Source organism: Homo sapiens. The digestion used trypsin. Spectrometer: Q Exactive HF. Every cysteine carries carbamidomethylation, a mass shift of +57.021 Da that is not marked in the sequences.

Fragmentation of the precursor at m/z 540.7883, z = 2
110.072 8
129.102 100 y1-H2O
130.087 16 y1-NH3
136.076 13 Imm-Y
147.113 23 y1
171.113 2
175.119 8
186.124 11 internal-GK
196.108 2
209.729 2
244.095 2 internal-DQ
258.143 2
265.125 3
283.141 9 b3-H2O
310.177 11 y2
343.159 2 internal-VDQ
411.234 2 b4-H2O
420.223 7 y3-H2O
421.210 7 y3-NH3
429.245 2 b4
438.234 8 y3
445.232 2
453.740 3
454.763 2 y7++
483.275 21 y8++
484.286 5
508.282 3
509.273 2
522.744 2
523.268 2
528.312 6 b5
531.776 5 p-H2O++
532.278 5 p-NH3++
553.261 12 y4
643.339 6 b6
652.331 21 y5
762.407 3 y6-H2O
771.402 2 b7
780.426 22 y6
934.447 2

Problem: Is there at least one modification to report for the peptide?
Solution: No modifications to list.

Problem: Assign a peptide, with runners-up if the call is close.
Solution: DGKKVDQYK (0.99)

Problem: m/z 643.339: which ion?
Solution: m/z 643.339, ion b6, the first 6 residues (DGKKVD), charge 1+.

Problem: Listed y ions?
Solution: y1, y2, y3, y4, y5, y6, y7 and y8.

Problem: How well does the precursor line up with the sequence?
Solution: The calculated m/z is 540.7878, so the error is +0.9 ppm.